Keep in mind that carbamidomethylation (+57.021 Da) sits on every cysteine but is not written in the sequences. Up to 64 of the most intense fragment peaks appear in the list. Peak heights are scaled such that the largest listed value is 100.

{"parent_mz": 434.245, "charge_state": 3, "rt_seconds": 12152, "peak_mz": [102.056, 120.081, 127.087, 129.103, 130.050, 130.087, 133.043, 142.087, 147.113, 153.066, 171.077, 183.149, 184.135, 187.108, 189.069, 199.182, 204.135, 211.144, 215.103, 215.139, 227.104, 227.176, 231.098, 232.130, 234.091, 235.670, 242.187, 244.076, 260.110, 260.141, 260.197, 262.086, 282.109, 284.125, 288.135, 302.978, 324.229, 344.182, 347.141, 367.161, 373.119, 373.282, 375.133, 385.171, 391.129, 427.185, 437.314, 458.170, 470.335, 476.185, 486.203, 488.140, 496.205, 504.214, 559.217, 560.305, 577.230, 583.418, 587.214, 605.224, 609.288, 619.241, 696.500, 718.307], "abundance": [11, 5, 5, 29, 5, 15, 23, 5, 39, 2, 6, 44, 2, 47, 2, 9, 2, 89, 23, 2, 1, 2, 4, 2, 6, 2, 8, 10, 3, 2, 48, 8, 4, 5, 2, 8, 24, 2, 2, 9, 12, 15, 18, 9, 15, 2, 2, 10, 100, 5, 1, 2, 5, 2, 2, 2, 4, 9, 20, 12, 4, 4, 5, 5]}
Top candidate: DVCTELLPLIK
Certainty: near certain
Mods: only the fixed ones
Monoisotopic mass: 1299.7108 Da
Matched intensity: 87%
Cleavages seen: 9 of 10
Neutral mass: 1299.713 Da
Labelled peaks:
ion	m/z
y4	470.34
internal-LP	211.14
y2	260.20
a2	187.11
internal-LP-CO	183.15
y1	147.11
y1-H2O	129.10
internal-LLP	324.23
imm. C(cam)	133.04
b2	215.10
b5-H2O	587.21
b3	375.13
y1-NH3	130.09
y3	373.28
internal-CTE	391.13
internal-CTE-H2O	373.12
b5	605.22
imm. E	102.06
internal-CT-H2O	244.08
b4-H2O	458.17
internal-LL-CO	199.18
y5	583.42
internal-CT	262.09
y2-H2O	242.19
internal-CT-CO	234.09
y6	696.50
b4	476.19
b6	718.31
internal-TE	231.10
a5	577.23
internal-LL	227.18
y4^2	235.67
internal-CTEL	504.21
internal-TEL	344.18
internal-LLPL	437.31
a3	347.14

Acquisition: Source organism: Homo sapiens. Experimental condition: material: cell line; strain: CAOV3. Protein digestion was performed with trypsin. MS/MS fragmentation: HCD.